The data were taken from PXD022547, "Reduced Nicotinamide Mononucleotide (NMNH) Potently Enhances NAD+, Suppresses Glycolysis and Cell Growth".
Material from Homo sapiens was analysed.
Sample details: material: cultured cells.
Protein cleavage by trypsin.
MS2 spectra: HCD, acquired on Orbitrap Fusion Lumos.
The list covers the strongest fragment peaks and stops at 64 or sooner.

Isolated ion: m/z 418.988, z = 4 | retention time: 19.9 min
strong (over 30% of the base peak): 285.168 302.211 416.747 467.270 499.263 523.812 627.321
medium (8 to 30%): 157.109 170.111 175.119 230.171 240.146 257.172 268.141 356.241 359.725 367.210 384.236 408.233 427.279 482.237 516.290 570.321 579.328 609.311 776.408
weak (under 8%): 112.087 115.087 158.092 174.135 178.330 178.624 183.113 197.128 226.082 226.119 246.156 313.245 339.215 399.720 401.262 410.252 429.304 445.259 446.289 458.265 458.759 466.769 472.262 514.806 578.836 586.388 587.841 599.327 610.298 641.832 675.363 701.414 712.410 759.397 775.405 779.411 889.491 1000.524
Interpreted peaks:
y1	175.119
y2	246.156
y3(2+)	302.211
y4(2+)	359.725
y5(2+)	416.747
y6(2+)	467.270
y7(2+)	523.812
y8(2+)	587.841
b2	285.168
b3	384.236
b4	499.263
b5	627.321
y1-H2O	157.109
y1-NH3	158.092
y3-NH3	586.388
y4-NH3	701.414
y5-NH3(2+)	408.233
y6-H2O(2+)	458.265
y6-NH3(2+)	458.759
y7-H2O(2+)	514.806
y8-H2O(2+)	578.836
y8-NH3(2+)	579.328
b2-NH3	268.141
b3-NH3	367.210
b4-NH3	482.237
b5-H2O	609.311
b5-NH3	610.298
a2	257.172
a3	356.241
a5	599.327
internal-K[TMT6plex]A	429.304
imm. R-NH3	112.087
tag ion	230.171
Assignment: RQVDQLTNDK[TMT6plex]AR - confident
Modifications: a TMT 6/10/11-plex tag on K10
Formula: C66[13C]4H122N23[15N]O23
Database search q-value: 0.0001
Protein's organism: Homo sapiens